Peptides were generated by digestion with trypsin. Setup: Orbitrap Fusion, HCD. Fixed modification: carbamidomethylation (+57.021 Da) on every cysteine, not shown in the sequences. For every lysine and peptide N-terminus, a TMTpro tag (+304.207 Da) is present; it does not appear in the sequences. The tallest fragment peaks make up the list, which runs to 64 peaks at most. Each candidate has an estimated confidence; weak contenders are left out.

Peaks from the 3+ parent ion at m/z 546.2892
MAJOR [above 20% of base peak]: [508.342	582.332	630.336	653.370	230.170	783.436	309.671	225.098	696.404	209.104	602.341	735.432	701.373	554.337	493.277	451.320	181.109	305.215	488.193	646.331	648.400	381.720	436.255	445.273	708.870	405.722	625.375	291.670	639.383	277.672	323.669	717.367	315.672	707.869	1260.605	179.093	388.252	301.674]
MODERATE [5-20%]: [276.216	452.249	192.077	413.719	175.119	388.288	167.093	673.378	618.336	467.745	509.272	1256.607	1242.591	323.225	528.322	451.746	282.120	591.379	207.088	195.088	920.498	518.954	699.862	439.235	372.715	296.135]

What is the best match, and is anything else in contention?
M(ox)GHAHSGMGK (98%)

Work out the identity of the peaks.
[(282.120, "internal-HSG"), (296.135, "internal-AHS"), (305.215, "cleaved tag"), (323.669, "b3++"), (445.273, "b2-CH4SO"), (451.320, "y1"), (451.746, "y6-H2O++"), (452.249, "b1"), (508.342, "y2"), (509.272, "b2"), (582.332, "b3-CH4SO"), (618.336, "a3"), (639.383, "y3"), (646.331, "b3"), (653.370, "b4-CH4SO"), (696.404, "y4"), (717.367, "b4"), (783.436, "y5"), (920.498, "y6")]

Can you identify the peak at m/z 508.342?
It is y2 at m/z 508.342: the last 2 residues (GK), charge 1+.

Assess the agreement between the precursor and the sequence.
The m/z should be 546.2896 in theory, so the error is -0.8 ppm.

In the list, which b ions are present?
b1, b2, b3 and b4.